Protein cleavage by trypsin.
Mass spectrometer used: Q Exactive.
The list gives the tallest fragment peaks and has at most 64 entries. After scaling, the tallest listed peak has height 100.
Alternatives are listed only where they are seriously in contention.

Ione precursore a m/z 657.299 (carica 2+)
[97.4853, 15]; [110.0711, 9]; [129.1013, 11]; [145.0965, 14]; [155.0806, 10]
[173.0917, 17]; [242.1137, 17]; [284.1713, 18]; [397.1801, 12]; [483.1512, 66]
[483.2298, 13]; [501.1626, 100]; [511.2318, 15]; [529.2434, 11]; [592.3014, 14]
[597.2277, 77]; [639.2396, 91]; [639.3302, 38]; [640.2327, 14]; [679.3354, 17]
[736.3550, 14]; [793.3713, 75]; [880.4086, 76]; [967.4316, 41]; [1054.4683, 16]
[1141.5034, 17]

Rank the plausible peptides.
ATSSSSGGSTSATGR
Confidence in the match: almost certain, 99%

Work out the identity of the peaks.
- 592.3014: y6
- 679.3354: y7 +S
- 736.3550: y8 +G
- 793.3713: y9 +G
- 880.4086: y10 +S
- 967.4316: y11 +S
- 1054.4683: y12 +S
- 1141.5034: y13 +S
- 173.0917: b2 +AT
- 155.0806: b2-H2O
- 242.1137: b3-H2O
- 145.0965: a2

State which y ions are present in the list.
y6, y7, y8, y9, y10, y11, y12 and y13.

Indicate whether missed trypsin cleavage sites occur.
No site was missed.

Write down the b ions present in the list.
b2.